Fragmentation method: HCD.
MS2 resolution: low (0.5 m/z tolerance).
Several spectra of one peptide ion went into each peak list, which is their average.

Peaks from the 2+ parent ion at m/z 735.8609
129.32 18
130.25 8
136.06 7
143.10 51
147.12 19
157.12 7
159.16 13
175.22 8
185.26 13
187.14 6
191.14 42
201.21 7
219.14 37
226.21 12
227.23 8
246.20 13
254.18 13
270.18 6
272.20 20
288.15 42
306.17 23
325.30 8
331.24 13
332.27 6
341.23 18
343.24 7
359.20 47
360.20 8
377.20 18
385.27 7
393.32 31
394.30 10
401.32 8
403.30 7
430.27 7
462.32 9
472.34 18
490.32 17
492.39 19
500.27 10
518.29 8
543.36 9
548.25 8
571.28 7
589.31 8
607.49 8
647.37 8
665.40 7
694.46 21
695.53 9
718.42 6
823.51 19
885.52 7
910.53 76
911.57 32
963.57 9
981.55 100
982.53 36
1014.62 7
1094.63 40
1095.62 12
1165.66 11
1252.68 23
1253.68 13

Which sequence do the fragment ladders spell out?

The precursor ion at m/z 735.8609 carries charge 2+, so its neutral mass is 1469.707 Da.

y ladder as read from the C-terminus, with water plus a proton (19.018) as the base:
y1 147.12: +128.10 = K/Q
y2 246.20: +99.08 = V
y3 393.32: +147.12 = F
y4 492.39: +99.07 = V
y5 607.49: +115.10 = D
y6 694.46: +86.97 = S
y7 823.51: +129.05 = E
y8 910.53: +87.02 = S
y9 981.55: +71.02 = A
y10 1094.63: +113.08 = L/I
y11 1165.66: +71.03 = A
y12 1252.68: +87.02 = S
Mass difference, last y ion to MH+: 218.03 = possibly A + F, or A + M(+15.99), or C + D, or M + S (order not shown)

From a start of one proton (1.007), the b ions read from the N-terminal end:
b2 219.14: +218.13 = possibly A + F, or A + M(+15.99), or C + D, or M + S (order not shown)
b3 306.17: +87.03 = S
b4 377.20: +71.03 = A
b5 490.32: +113.12 = L/I

Sequence with mass gaps: [gap 218.13]SALASESDVFV(K/Q). Each L may be isoleucine.

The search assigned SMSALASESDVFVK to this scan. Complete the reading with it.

The gap of 218.13 is SM, calculated 218.073.
The peptide's calculated mass is 1469.707 Da.

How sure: confident
Marked peaks: 147.12 y1; 191.14 a2; 201.21 b2-H2O; 219.14 b2; 246.20 y2; 288.15 b3-H2O; 306.17 b3; 359.20 b4-H2O; 360.20 b4-H2O 13C; 377.20 b4; 393.32 y3; 394.30 y3 13C; 403.30 y7-H2O²⁺; 462.32 a5; 472.34 b5-H2O; 490.32 b5; 492.39 y4; 543.36 b6-H2O; 589.31 y5-H2O; 607.49 y5; 694.46 y6; 695.53 y6 13C; 823.51 y7; 910.53 y8; 911.57 y8 13C; 963.57 y9-H2O; 981.55 y9; 982.53 y9 13C; 1094.63 y10; 1095.62 y10 13C; 1165.66 y11; 1252.68 y12; 1253.68 y12 13C